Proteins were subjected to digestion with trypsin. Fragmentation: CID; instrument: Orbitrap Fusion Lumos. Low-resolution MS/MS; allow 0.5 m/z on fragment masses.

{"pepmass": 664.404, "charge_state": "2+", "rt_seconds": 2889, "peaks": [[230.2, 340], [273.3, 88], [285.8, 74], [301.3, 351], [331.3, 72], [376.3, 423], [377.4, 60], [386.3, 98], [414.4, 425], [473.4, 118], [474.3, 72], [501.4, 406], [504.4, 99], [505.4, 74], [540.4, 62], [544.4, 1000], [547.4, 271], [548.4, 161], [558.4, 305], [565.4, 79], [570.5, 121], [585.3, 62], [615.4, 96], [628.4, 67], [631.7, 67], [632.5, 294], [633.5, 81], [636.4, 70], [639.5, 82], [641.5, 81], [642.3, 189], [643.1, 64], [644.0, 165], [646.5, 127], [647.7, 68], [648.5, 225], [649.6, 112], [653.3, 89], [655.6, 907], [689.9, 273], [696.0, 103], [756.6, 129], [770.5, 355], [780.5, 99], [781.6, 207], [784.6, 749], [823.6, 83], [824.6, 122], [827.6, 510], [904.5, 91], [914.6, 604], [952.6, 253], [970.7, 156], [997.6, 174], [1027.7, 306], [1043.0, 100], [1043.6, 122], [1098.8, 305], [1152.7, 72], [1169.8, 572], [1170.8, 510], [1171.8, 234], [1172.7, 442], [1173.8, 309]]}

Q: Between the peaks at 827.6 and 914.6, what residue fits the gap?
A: Taking the difference yields 87.0, in agreement with serine (S), residue mass 87.0.

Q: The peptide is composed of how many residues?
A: 9 residues.

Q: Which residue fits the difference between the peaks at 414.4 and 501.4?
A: Between the peaks lies a gap of 87.0, matching serine (S), for which the residue mass is 87.0.

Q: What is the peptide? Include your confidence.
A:
- (+229.16)-ALSGPEPAK(+229.16): almost certain

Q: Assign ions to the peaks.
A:
y3	544.4
b6	784.6
y7	914.6
y6	827.6
b2	414.4
y1	376.3
b3	501.4
y5	770.5
b1	301.3
y8	1027.7
b4	558.4
b8	952.6
a3	473.4
a2	386.3
a1	273.3
b4-H2O	540.4
y1 isotope	377.4

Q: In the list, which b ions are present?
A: b1, b2, b3, b4, b6 and b8.

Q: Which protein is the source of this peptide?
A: AF4/FMR2 family member 1 (AFF1, P51825), residues 682 to 690.

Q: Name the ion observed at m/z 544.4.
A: m/z 544.4 is assigned as y3, that is, the last 3 residues (PAK), charge 1+.